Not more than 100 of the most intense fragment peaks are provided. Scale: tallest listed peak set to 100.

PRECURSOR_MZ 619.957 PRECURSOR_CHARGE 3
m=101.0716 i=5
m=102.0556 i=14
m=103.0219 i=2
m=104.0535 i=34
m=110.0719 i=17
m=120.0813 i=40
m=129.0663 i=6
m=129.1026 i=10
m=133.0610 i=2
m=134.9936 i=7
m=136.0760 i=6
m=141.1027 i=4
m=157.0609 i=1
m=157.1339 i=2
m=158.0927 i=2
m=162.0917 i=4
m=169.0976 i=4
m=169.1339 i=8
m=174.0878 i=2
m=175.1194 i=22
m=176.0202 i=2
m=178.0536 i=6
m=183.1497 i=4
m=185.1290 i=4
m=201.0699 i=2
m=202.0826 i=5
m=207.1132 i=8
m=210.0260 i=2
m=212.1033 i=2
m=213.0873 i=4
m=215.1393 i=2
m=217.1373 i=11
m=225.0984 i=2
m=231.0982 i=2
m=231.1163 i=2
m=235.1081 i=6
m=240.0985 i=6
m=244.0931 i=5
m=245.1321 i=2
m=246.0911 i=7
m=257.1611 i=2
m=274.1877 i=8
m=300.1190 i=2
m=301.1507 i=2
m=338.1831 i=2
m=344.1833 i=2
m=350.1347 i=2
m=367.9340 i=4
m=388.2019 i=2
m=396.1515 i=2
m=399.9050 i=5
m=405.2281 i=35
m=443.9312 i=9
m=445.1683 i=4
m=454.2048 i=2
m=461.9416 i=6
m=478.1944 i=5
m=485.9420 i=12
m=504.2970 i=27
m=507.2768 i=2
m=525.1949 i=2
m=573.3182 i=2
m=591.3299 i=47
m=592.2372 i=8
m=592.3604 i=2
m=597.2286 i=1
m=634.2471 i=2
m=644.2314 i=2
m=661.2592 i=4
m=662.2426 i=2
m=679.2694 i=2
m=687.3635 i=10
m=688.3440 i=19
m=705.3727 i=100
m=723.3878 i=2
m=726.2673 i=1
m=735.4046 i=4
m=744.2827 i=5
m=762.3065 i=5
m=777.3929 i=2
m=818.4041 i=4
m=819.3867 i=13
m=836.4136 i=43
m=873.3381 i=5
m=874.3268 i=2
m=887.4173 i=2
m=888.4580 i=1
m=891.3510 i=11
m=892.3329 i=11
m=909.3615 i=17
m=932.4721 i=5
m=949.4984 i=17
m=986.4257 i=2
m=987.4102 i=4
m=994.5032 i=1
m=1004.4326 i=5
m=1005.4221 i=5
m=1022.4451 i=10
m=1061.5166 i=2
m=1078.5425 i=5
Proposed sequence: FSDQNSTELMNSVMVR [99%]
Modified residues: none
Molecular formula: C76H124N22O28S2
Share of listed intensity explained: 76%
Precursor neutral mass: 1856.849 Da
Explained peaks: 101.0716: Imm-Q | 102.0556: Imm-E | 104.0535: Imm-M | 120.0813: Imm-F | 158.0927: y1-NH3 | 174.0878: int(NS-CO) | 175.1194: y1 | 202.0826: int(NS) | 207.1132: a2 | 213.0873: int(TE-H2O) | 217.1373: int(LM-CO) | 231.0982: int(TE) | 231.1163: int(VM) | 235.1081: b2 | 244.0931: int(DQ) | 245.1321: int(LM) | 246.0911: int(MN) | 257.1611: y2-NH3 | 274.1877: y2 | 301.1507: int(NSV) | 344.1833: y6-H2O++ | 350.1347: b3 | 388.2019: y3-NH3 | 405.2281: y3 | 445.1683: int(SDQN) | 478.1944: b4 | 504.2970: y4 | 573.3182: y5-H2O | 591.3299: y5 | 592.2372: b5 | 661.2592: b6-H2O | 662.2426: b6-NH3 | 679.2694: b6 | 687.3635: y6-H2O | 688.3440: y6-NH3 | 705.3727: y6 | 762.3065: b7-H2O | 818.4041: y7-H2O | 819.3867: y7-NH3 | 836.4136: y7 | 891.3510: b8-H2O | 892.3329: b8-NH3 | 909.3615: b8 | 932.4721: y8-NH3 | 949.4984: y8 | 1004.4326: b9-H2O | 1005.4221: b9-NH3 | 1022.4451: b9 | 1061.5166: y9-NH3 | 1078.5425: y9

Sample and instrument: The biological material was derived from Homo sapiens. Experimental condition: strain: U2OS; material: cells; method: Q Exactive HF; fraction: F2. Proteins were cut into peptides with trypsin. Fragmentation was done with HCD.